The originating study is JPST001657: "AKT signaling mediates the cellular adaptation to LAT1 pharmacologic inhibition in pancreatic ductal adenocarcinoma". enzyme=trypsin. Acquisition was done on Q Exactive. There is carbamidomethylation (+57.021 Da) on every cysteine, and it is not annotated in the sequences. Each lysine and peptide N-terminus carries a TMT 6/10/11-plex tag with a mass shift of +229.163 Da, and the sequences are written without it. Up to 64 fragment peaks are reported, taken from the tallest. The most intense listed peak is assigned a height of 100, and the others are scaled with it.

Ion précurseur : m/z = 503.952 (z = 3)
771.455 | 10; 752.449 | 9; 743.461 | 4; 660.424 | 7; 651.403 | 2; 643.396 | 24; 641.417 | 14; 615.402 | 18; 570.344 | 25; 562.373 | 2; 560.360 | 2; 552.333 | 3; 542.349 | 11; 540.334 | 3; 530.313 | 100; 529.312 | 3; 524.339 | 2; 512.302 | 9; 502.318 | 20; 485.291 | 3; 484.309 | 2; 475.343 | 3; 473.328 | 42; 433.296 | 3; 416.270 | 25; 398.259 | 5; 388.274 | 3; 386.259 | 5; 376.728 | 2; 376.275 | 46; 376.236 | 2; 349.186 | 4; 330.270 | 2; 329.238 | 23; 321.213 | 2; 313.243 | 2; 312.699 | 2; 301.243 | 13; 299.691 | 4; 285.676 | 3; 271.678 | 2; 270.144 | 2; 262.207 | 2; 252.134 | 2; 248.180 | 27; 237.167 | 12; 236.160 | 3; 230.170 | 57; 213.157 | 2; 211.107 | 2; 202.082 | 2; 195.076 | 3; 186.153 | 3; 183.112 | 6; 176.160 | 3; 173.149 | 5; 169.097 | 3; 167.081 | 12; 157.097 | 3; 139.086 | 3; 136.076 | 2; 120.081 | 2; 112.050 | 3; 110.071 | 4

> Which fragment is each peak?
376.275 y1, 473.328 y2, 237.167 y2(2+), 329.238 b1, 416.270 b2, 530.313 b3, 643.396 b4, 771.455 b5, 542.349 y3-H3PO4, 271.678 y3-H3PO4(2+), 641.417 y4-H3PO4, 321.213 y4-H3PO4(2+), 398.259 b2-H2O, 512.302 b3-H2O, 301.243 a1, 388.274 a2, 502.318 a3, 615.402 a4, 743.461 a5, 202.082 internal SN, 230.170 cleaved tag

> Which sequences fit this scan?
VSNLQVS(ph)PK
Match probability: 99%

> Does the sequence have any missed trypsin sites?
Count: 0.

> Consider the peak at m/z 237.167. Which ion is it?
m/z: 237.167 | Ion: y2(2+) | Description: the last 2 residues (PK), charge 2+

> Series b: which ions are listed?
b1, b2, b3, b4 and b5.

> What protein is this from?
Phosphatidylinositol 4-phosphate 3-kinase C2 domain-containing subunit alpha (PIK3C2A, O00443), residues 253 to 261.